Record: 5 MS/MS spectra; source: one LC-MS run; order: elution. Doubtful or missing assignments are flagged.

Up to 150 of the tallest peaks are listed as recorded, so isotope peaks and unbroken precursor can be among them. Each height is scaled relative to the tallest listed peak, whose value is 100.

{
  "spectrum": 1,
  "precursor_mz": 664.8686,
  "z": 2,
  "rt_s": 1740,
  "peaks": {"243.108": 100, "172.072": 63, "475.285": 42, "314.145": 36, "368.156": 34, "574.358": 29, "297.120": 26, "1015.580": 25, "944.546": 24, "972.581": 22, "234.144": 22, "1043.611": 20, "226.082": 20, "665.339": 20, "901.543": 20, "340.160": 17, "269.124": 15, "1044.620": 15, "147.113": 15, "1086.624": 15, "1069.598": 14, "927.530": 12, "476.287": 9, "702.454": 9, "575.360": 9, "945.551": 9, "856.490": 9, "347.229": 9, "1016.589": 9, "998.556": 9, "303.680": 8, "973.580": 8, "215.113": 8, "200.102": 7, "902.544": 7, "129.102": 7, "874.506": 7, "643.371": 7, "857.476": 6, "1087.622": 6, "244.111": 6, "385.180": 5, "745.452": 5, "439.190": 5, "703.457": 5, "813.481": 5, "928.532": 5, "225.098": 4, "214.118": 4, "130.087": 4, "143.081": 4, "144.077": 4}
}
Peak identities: 147.113 = y1 +K; 234.144 = y2 +S; 347.229 = y3 +L; 475.285 = y5 +GA; 574.358 = y6 +V; 745.452 = y7 +K[Carbamyl]; 944.546 = y9 +AQ; 1015.580 = y10 +A; 1086.624 = y11 +A; 172.072 = b2 +NG; 243.108 = b3 +A; 314.145 = b4 +A; 385.180 = b5 +A; 129.102 = y1-18; 130.087 = y1-17; 856.490 = y8-17; 927.530 = y9-17; 998.556 = y10-17; 1069.598 = y11-17; 225.098 = b3-18; 226.082 = b3-17; 297.120 = b4-17; 368.156 = b5-17; 439.190 = b6-17; 144.077 = a2; 215.113 = a3; 143.081 = AA internal; 200.102 = AQ internal; 214.118 = AAA internal; 244.111 = b3 iso1; 476.287 = y5 iso1; 575.360 = y6 iso1; 928.532 = y9-17 iso1; 945.551 = y9 iso1; 1016.589 = y10 iso1; 1087.622 = y11 iso1
Matches: {"NGAAAAQK[Carbamyl]VGALSK": 0.90}
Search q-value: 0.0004
Order taken from the database: N1-G2, A6-Q7, G10-A11

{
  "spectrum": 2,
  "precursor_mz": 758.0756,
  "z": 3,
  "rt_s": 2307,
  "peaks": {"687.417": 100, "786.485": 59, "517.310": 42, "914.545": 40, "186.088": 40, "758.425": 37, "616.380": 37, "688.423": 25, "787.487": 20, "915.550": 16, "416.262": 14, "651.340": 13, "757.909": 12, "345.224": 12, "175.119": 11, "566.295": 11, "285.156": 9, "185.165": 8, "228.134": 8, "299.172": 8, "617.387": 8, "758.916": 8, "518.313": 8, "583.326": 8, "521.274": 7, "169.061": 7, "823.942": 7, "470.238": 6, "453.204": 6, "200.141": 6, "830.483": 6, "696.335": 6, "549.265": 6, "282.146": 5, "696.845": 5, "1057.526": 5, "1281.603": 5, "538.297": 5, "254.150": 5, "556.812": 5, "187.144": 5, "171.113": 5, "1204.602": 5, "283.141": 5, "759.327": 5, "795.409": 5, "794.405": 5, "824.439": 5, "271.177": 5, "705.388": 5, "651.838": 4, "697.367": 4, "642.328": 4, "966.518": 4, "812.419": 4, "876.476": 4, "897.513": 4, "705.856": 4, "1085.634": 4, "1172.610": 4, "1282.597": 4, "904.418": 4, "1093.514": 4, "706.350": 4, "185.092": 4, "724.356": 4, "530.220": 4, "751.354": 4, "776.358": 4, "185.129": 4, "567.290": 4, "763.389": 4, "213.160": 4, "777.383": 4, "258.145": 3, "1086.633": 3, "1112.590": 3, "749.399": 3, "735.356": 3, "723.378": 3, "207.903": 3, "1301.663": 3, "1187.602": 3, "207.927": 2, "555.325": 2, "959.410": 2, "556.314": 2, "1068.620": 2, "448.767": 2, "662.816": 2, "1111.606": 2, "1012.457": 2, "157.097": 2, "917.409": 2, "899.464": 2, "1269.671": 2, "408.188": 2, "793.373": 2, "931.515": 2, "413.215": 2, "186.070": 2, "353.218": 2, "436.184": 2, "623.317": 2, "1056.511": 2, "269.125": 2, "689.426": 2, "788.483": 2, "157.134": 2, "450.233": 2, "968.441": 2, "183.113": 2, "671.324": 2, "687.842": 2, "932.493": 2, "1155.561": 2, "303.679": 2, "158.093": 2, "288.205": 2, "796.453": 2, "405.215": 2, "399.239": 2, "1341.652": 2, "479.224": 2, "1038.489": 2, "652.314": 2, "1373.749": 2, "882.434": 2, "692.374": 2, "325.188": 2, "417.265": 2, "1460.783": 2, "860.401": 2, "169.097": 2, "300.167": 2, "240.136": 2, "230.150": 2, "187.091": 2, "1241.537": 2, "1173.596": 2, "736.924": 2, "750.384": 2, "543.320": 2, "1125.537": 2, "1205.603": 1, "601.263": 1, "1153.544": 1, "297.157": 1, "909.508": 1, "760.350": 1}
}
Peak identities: 175.119 = y1 +R; 288.205 = y2 +L; 345.224 = y3 +G; 416.262 = y4 +A; 517.310 = y5 +T; 616.380 = y6 +V; 687.417 = y7 +A; 786.485 = y8 +V; 914.545 = y9 +Q; 1085.634 = y10 +K[Carbamyl]; 543.320 = y10^2+; 1373.749 = y13 +SSN; 1460.783 = y14 +S; 186.088 = b2 +AN; 299.172 = b3 +I; 413.215 = b4 +N; 470.238 = b5 +G; 583.326 = b6 +L; 812.419 = b9 +GTA; 899.464 = b10 +S; 399.239 = y4-17; 897.513 = y9-17; 448.767 = y9-18^2+; 1068.620 = y10-17; 169.061 = b2-17; 282.146 = b3-17; 453.204 = b5-17; 566.295 = b6-17; 623.317 = b7-17; 723.378 = b8-18; 724.356 = b8-17; 795.409 = b9-17; 882.434 = b10-17; 1341.652 = b14-17; 671.324 = b14-17^2+; 735.356 = b15-17^2+; 158.093 = a2; 271.177 = a3; 555.325 = a6; 171.113 = GL internal; 200.141 = NI-28 internal; 228.134 = NI internal; 285.156 = ING internal; 300.167 = K[Carbamyl]Q internal; 187.091 = b2 iso1; 417.265 = y4 iso1; 518.313 = y5 iso1; 617.387 = y6 iso1; 688.423 = y7 iso1; 689.426 = y7 iso2; 787.487 = y8 iso1; 915.550 = y9 iso1; 1086.633 = y10 iso1
Matches: {"ANINGLGTASSSNK[Carbamyl]QVAVTAGLR": 0.90}
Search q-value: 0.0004
Order taken from the database: A1-N2, G7-A9, S11-N13

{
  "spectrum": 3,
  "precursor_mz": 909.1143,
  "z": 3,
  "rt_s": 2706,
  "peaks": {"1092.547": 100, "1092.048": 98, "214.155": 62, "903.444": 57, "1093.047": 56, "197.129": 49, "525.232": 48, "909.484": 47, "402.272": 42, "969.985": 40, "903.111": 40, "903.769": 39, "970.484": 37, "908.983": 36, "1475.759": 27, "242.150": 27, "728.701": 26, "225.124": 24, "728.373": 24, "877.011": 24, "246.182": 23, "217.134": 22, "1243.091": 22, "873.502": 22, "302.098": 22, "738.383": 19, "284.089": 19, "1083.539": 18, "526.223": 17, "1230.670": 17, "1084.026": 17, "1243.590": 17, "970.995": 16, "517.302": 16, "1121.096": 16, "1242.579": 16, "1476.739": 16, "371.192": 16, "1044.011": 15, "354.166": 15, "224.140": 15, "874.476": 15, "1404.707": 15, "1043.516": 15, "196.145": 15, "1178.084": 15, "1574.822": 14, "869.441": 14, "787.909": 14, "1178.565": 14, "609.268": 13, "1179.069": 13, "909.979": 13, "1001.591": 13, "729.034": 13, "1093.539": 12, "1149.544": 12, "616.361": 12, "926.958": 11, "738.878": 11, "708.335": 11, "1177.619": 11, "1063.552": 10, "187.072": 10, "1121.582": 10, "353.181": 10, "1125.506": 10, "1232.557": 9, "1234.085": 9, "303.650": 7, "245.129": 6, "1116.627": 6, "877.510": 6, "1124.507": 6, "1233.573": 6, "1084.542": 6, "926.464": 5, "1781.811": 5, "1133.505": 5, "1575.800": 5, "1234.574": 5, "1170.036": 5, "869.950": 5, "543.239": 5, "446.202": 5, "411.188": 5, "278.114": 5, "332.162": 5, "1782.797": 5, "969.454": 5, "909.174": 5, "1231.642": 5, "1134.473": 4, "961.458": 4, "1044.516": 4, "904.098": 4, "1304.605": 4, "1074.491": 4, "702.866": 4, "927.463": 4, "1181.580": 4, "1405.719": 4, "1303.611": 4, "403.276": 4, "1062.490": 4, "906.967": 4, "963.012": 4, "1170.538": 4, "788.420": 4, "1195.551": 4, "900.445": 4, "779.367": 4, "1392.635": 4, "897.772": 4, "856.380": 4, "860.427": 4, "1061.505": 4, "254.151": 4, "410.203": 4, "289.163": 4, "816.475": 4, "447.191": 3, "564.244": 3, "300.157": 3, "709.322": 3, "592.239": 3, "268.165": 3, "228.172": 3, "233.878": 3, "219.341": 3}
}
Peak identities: no ion series assigned
Matches: not identified

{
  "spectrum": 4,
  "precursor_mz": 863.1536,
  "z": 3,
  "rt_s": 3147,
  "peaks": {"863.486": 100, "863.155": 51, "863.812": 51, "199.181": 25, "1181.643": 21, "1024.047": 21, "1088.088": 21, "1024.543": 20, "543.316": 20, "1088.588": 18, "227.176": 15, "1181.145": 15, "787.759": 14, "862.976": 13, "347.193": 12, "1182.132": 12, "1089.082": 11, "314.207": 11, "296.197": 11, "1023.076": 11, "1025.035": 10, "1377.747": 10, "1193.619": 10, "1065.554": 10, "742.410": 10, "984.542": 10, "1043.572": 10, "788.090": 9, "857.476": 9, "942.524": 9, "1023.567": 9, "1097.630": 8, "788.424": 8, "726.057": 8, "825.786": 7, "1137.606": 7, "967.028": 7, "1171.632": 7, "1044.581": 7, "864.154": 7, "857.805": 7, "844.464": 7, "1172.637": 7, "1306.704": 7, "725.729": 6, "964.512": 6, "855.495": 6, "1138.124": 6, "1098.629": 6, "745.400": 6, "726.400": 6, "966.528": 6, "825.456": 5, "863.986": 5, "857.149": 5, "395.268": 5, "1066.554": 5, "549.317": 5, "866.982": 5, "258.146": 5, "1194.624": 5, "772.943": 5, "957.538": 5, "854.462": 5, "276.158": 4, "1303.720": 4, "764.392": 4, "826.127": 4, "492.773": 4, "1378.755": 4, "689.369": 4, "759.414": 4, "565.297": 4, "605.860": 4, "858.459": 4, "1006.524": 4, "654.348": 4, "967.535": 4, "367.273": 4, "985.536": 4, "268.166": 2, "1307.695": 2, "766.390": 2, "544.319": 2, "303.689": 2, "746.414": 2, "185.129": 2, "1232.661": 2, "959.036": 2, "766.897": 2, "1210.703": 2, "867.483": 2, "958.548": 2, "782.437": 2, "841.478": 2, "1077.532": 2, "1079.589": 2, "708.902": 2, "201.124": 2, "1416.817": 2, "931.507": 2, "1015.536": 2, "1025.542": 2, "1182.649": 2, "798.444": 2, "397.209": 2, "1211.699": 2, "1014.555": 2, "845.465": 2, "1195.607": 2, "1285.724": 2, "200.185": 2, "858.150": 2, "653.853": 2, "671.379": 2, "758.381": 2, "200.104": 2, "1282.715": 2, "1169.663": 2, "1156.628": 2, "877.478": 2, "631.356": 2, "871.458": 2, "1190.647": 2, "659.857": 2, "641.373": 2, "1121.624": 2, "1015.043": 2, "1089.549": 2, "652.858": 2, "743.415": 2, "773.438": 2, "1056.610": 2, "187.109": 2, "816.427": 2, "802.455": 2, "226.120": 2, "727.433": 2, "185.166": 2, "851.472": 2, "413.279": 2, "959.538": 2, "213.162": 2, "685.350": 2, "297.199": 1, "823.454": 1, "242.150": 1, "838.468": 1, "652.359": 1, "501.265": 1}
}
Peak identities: no ion series assigned
Matches: unknown

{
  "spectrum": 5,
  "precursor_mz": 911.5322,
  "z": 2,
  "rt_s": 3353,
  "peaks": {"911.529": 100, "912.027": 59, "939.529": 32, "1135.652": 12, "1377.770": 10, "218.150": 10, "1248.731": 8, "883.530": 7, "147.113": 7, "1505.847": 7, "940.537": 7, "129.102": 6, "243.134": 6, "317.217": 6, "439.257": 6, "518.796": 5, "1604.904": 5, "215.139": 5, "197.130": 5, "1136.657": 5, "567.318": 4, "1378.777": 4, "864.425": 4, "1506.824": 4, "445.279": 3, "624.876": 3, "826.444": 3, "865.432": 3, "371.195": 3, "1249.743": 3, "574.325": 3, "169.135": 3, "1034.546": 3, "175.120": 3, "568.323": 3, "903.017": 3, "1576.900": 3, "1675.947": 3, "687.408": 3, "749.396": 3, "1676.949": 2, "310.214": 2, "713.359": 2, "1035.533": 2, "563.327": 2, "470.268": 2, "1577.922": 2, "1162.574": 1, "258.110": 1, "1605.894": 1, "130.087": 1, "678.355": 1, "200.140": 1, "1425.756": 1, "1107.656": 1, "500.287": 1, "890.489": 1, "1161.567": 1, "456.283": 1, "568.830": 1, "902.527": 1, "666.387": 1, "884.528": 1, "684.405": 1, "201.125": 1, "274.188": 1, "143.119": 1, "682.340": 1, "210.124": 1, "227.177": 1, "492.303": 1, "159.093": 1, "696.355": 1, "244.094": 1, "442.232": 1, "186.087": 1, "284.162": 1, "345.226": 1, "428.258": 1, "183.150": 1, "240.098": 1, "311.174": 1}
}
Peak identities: 147.113 = y1 +K; 218.150 = y2 +A; 317.217 = y3 +V; 445.279 = y4 +Q; 574.325 = y5 +E; 687.408 = y6 +L; 883.530 = y8 +PV; 442.232 = b4; 713.359 = b6 +RD; 826.444 = b7 +L; 939.529 = b8 +L; 470.268 = b8^2+; 518.796 = b9^2+ +P; 1135.652 = b10 +V; 1248.731 = b11 +L; 624.876 = b11^2+; 1377.770 = b12 +E; 1505.847 = b13 +Q; 1604.904 = b14 +V; 1675.947 = b15 +A; 129.102 = y1-18; 130.087 = y1-17; 200.140 = y2-18; 201.125 = y2-17; 428.258 = y4-17; 1107.656 = a10; 902.527 = precursor-18^2+; 903.017 = precursor-17^2+; 911.529 = precursor^2+; 169.135 = PV-28 internal; 197.130 = PV internal; 215.139 = LE-28 internal; 227.177 = LL internal; 240.098 = EQ-18 internal; 243.134 = LE internal; 258.110 = EQ internal; 310.214 = LPV internal; 371.195 = LEQ internal; 439.257 = DLLP internal; 567.318 = PVLEQ internal; 666.387 = PVLEQV internal; 568.323 = PVLEQ internal iso1; 884.528 = y8 iso1; 912.027 = precursor^2+ iso1; 940.537 = b8 iso1; 1136.657 = b10 iso1; 1249.743 = b11 iso1; 1378.777 = b12 iso1; 1605.894 = b14 iso1; 1676.949 = b15 iso1
Matches: {"[Formyl]-VSNIRDLLPVLEQVAK": 0.40, "VS[Formyl]NIRDLLPVLEQVAK": 0.40, "other": 0.20}
Localization is not certain.

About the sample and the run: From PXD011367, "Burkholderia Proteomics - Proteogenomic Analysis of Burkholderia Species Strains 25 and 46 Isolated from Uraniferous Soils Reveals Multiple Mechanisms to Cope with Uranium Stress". The sample was sourced from Burkholderia sp. H5.7(2011). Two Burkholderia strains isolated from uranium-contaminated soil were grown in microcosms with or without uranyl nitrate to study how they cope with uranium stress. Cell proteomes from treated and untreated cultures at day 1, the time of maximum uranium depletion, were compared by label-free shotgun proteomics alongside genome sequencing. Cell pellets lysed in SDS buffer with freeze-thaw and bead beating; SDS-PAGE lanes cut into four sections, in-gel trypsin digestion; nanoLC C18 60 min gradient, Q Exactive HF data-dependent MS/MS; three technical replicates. Recorded for this sample: strain: SRS-46; genome: SAMN08567954; material: cells; treatment: untreated (no uranium); dose: 0 µM uranium; time: 1 day; medium: 4 M medium with 0.04% yeast extract. Proteolysis: trypsin.